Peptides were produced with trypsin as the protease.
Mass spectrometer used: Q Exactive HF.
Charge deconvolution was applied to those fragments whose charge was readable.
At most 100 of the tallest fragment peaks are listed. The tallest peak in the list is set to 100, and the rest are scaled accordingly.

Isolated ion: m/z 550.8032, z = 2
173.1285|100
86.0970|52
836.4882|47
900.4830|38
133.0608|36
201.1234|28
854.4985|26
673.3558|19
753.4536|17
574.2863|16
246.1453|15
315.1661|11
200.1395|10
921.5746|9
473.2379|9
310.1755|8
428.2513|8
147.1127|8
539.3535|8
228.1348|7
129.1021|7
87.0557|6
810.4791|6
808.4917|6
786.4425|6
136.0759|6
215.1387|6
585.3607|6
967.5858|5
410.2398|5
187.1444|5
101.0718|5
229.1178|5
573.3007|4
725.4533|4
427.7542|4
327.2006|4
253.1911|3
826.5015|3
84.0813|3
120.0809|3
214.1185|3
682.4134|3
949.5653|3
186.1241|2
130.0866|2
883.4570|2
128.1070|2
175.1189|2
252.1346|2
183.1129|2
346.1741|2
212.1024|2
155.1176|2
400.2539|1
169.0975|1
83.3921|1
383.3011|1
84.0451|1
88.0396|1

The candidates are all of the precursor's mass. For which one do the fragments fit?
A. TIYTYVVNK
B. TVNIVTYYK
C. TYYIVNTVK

B, which is TVNIVTYYK. For the b and y ions, the match counts are 2 for A, 10 for B and 2 for C.

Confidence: very strong
Fragment annotation: 84.0813 = imm K-NH3; 86.0970 = imm L/I; 87.0557 = imm N; 129.1021 = y1-H2O; 130.0866 = y1-NH3; 136.0759 = imm Y; 147.1127 = y1; 173.1285 = a2; 183.1129 = b2-H2O; 186.1241 = internal VN-CO; 200.1395 = internal NI-CO; 201.1234 = b2; 214.1185 = internal VN; 228.1348 = internal NI; 310.1755 = y2; 315.1661 = b3; 327.2006 = internal VNI; 400.2539 = a4; 410.2398 = b4-H2O; 428.2513 = b4; 473.2379 = y3; 574.2863 = y4; 673.3558 = y5; 786.4425 = y6; 883.4570 = y7-NH3; 900.4830 = y7